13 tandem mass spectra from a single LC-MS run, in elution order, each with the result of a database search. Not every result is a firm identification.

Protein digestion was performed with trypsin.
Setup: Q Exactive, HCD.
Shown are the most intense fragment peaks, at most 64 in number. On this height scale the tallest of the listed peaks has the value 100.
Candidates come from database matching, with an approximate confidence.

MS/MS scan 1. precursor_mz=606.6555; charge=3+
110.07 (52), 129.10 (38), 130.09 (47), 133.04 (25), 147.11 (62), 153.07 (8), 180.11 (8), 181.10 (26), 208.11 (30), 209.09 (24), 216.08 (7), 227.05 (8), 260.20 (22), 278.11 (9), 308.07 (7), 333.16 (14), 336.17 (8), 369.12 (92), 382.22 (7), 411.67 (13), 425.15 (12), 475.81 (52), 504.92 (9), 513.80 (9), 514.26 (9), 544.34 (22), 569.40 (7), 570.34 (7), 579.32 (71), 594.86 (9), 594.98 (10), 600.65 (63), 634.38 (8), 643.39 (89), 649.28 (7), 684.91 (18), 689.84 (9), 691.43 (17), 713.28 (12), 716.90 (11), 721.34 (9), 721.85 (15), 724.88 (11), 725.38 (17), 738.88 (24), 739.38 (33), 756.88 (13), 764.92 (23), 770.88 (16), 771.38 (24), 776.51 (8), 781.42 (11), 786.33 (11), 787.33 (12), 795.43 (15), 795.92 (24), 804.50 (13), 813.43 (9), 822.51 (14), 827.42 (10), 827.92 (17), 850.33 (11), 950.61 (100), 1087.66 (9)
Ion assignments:
ion	m/z
imm. H	110.07
y1-H2O	129.10
y1-NH3	130.09
imm. C(cam)	133.04
y1	147.11
b2-H2O	208.11
b2-NH3	209.09
y2	260.20
int. C[Carbamidomethyl]M[Oxidation]	308.07
int. PTH	336.17
b3-NH3	369.12
y8(2+)	475.81
y9(2+)	544.34
y5	569.40
y10(2+)	594.86
precursor-H2O(3+)	600.65
y11-H2O(2+)	634.38
y11(2+)	643.39
y12-CH4SO(2+)	684.91
int. PQRPLV	691.43
b6-H2O	713.28
y12(2+)	716.90
b12-H2O(2+)	721.34
b12-NH3(2+)	721.85
b13-H2O(2+)	770.88
b13-NH3(2+)	771.38
b14-H2O(2+)	827.42
b14-NH3(2+)	827.92
b7-H2O	850.33
y8	950.61
y9	1087.66
Match: QPC[Carbamidomethyl]M[Oxidation]PTHPQRPLVLK
Match confidence: 0.99
Could also be: none

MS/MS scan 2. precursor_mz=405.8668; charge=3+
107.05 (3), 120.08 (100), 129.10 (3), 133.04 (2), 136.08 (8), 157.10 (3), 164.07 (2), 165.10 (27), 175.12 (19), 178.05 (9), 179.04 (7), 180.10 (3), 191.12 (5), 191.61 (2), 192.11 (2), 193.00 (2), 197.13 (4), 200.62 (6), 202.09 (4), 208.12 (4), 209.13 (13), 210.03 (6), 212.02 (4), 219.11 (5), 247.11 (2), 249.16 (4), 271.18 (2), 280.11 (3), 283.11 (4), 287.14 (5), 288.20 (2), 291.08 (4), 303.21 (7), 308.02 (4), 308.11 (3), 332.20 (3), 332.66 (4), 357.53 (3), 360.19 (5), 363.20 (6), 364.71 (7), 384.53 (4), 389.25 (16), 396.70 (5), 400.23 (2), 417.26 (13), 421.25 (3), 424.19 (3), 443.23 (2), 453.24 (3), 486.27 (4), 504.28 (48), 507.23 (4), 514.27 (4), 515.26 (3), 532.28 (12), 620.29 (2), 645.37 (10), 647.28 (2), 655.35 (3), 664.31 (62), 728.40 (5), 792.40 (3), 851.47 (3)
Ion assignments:
ion	m/z
imm. Y	136.08
y1	175.12
y3-NH3(2+)	200.62
y3(2+)	209.13
b2-CH4SO	247.11
a2	283.11
y2	303.21
b3-CH4SO	360.19
y6-CH4SO(2+)	364.71
precursor-CH4SO(3+)	384.53
y6(2+)	396.70
y3-NH3	400.23
y3	417.26
b3	424.19
b4-CH4SO	507.23
y4-H2O	514.27
y4-NH3	515.26
y4	532.28
y5	645.37
y6-CH4SO	728.40
y6	792.40
Match: M[Oxidation]YLM[Oxidation]LDNKR
Match confidence: 0.99
Could also be: none

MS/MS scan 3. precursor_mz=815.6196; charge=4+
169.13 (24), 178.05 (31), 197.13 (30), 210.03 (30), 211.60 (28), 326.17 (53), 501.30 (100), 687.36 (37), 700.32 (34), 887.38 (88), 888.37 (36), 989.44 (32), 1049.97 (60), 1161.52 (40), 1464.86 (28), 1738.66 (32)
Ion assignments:
ion	m/z
int. PV-CO	169.13
int. PV	197.13
y4	501.30
b6	687.36
y19(3+)	700.32
y16(2+)	887.38
y8	989.44
y19(2+)	1049.97
b12	1161.52
Match: KTQTEVGSGDGTPVEPESAAEAEEEDDPKEK
Match confidence: 0.60
Could also be: none

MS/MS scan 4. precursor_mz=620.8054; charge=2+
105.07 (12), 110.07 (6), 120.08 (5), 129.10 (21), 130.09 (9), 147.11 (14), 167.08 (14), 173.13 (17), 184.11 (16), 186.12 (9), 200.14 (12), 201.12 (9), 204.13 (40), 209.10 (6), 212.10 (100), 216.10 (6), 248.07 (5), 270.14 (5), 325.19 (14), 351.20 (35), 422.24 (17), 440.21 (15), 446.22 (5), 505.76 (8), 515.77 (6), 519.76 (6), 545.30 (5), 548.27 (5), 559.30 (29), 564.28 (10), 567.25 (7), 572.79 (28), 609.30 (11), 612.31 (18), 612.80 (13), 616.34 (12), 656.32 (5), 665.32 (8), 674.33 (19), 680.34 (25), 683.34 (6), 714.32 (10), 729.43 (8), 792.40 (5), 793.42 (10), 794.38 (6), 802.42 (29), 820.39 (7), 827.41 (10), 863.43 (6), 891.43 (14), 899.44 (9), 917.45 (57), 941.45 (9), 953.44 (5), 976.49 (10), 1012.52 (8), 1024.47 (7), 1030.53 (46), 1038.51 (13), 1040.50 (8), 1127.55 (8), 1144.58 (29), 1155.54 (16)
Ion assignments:
ion	m/z
a2	173.13
b2	201.12
b3-H2O	270.14
y5-CH4SO	545.30
y5	609.30
y6-CH4SO	616.34
y6	680.34
y7-CH4SO	729.43
y7	793.42
y8	953.44
y9-CH4SO	976.49
y9	1040.50
Match: SLSC[Carbamidomethyl]LASSM[Oxidation]IR
Match confidence: 0.90
Could also be: none

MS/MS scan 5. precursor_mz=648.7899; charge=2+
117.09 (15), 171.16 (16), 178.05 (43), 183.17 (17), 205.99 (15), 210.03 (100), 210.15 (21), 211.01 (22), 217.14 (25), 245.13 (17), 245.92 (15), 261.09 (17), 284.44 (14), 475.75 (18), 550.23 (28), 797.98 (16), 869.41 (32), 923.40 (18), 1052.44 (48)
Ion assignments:
ion	m/z
a2	217.14
b2	245.13
y4	550.23
y7	923.40
y8	1052.44
Match: IMEMELSC[Carbamidomethyl]QR
Match confidence: 0.90
Could also be: none

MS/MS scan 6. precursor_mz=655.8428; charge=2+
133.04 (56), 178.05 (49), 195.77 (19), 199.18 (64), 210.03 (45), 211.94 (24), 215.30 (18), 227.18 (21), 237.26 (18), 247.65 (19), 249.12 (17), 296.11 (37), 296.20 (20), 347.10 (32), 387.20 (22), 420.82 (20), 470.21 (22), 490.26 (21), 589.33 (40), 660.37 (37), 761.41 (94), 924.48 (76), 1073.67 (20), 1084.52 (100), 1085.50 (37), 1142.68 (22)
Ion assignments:
ion	m/z
imm. C(cam)	133.04
a2	199.18
b2	227.18
b3	387.20
y4	490.26
y5	589.33
y6	660.37
y7	761.41
y8	924.48
y9	1084.52
Match: LLC[Carbamidomethyl]YTAVVESR
Match confidence: 0.99
Could also be: none

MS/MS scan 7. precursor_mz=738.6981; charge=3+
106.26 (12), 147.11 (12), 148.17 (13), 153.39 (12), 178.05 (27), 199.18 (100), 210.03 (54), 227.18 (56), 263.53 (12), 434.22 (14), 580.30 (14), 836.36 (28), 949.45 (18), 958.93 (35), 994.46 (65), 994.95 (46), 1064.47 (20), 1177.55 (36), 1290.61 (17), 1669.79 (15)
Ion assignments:
ion	m/z
y1	147.11
a2	199.18
b2	227.18
y4	434.22
y8	836.36
y9	949.45
y18(2+)	958.93
y19(2+)	994.46
y10	1064.47
y11	1177.55
Match: LLASASEDHIIDIGDTETGEK
Match confidence: 0.90
Could also be: none

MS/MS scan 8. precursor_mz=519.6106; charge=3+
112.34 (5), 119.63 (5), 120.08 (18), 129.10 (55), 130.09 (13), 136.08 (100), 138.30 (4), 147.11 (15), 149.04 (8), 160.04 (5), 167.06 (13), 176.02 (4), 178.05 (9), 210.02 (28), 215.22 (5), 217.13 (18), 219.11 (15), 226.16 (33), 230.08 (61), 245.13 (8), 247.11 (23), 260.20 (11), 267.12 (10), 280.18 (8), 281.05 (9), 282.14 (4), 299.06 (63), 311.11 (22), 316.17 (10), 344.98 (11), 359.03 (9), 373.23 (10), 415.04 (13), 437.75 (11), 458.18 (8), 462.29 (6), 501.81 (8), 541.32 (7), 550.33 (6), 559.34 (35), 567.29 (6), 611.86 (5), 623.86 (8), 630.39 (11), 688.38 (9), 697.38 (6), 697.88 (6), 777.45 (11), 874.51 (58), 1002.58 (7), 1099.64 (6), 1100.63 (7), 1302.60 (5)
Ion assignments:
ion	m/z
imm. F	120.08
y1-H2O	129.10
y1-NH3	130.09
imm. Y	136.08
y1	147.11
int. FP-CO	217.13
int. FA	219.11
int. PK	226.16
int. FP	245.13
b2-CH4SO	247.11
y2	260.20
y5(2+)	280.18
b2	311.11
int. PFA	316.17
int. FPK	373.23
y8(2+)	437.75
b3	458.18
y4	462.29
y9(2+)	501.81
y10-H2O(2+)	541.32
y10(2+)	550.33
y5	559.34
y11(2+)	623.86
y6	630.39
y12-H2O(2+)	688.38
y12(2+)	697.38
y12(2+) M+1	697.88
y7	777.45
y8	874.51
y9	1002.58
y10	1099.64
y10 M+1	1100.63
Match: YM[Oxidation]FPKPFAPTTLK
Match confidence: 0.99
Could also be: none

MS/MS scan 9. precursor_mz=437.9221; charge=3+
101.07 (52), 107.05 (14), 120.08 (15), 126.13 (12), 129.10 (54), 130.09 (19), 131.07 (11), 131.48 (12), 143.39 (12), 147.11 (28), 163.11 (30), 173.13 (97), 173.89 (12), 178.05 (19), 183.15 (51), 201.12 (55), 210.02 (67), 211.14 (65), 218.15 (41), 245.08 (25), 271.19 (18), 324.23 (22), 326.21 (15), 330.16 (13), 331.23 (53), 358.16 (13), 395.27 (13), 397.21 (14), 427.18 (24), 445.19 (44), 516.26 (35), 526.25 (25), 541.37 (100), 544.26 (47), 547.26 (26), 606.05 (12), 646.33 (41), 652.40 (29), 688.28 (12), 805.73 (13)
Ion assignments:
ion	m/z
imm. Q	101.07
y1-H2O	129.10
y1-NH3	130.09
y1	147.11
a2	173.13
int. PI-CO	183.15
b2	201.12
int. PI	211.14
y2	218.15
int. ED	245.08
y5(2+)	271.19
int. PII	324.23
b3	330.16
y3	331.23
int. PIIA	395.27
b4-H2O	427.18
b4	445.19
a5	516.26
b5-H2O	526.25
y5	541.37
b5	544.26
y6-NH3	652.40
Match: SLEDVVQPIIAK
Match confidence: 0.99
Could also be: none

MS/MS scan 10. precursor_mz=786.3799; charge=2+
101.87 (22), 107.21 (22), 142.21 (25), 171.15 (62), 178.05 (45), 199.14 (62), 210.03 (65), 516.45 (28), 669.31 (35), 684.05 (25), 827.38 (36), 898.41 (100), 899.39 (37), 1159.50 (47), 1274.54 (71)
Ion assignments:
ion	m/z
a2	171.15
b2	199.14
y5	669.31
y7	827.38
y8	898.41
y10	1159.50
y11	1274.54
Match: VVVDNFASAMDFTR
Match confidence: 0.90
Could also be: none

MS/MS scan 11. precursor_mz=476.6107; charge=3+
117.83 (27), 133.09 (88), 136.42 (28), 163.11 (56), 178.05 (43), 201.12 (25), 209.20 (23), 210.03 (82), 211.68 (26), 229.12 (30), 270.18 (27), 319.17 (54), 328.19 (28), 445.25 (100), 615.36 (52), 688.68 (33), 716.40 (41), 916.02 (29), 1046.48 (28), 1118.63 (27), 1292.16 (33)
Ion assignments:
ion	m/z
a2	201.12
b2	229.12
int. VGI	270.18
b3	328.19
y5	445.25
y7	615.36
y8	716.40
Match: IDVGILTTGLGAAAR
Match confidence: 0.90
Could also be: none

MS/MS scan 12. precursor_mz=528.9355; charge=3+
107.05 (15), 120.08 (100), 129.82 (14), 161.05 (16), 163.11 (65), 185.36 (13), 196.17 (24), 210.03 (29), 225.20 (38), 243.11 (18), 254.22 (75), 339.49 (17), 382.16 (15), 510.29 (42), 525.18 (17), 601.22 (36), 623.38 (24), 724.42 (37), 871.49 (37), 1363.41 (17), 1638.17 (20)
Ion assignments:
ion	m/z
imm. F	120.08
y4	510.29
b5	601.22
y5	623.38
y6	724.42
y7	871.49
Match: DNENQIFTIYSIK
Match confidence: 0.90
Could also be: none

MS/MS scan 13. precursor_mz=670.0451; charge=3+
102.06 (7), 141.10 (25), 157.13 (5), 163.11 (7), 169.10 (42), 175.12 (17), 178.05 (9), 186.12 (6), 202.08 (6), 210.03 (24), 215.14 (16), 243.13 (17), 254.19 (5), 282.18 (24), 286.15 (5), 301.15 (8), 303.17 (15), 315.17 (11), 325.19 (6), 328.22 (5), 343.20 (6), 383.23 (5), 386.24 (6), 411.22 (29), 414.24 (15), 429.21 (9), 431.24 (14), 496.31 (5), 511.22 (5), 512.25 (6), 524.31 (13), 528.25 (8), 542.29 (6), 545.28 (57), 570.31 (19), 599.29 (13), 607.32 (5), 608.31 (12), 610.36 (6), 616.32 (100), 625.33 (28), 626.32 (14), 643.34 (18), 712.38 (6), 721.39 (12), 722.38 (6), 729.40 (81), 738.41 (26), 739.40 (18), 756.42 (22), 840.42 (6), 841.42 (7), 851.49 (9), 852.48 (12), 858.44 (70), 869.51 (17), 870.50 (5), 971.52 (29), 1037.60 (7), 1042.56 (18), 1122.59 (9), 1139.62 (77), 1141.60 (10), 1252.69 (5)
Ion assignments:
ion	m/z
imm. E	102.06
int. PA-CO	141.10
int. PA	169.10
y1	175.12
int. SN	202.08
int. TI	215.14
int. LE	243.13
int. IPA	282.18
y2-NH3	286.15
int. SNV	301.15
y2	303.17
b3	315.17
int. QTI-H2O	325.19
int. TII	328.22
int. QTI	343.20
a4	386.24
int. PALE	411.22
b4	414.24
int. SNVQ	429.21
y3	431.24
int. PALEL	524.31
y4-NH3	528.25
b5	542.29
y4	545.28
y10(2+)	570.31
y5-NH3	599.29
y5	616.32
b6-H2O	625.33
b6-NH3	626.32
b6	643.34
y6-NH3	712.38
y6	729.40
b7-H2O	738.41
b7-NH3	739.40
b7	756.42
y7-H2O	840.42
y7-NH3	841.42
b8-NH3	852.48
y7	858.44
b8	869.51
y8	971.52
b10	1037.60
y9	1042.56
y10-NH3	1122.59
y10	1139.62
y11	1252.69
Match: ISNVQTIIPALELANQQR
Match confidence: 0.99
Could also be: none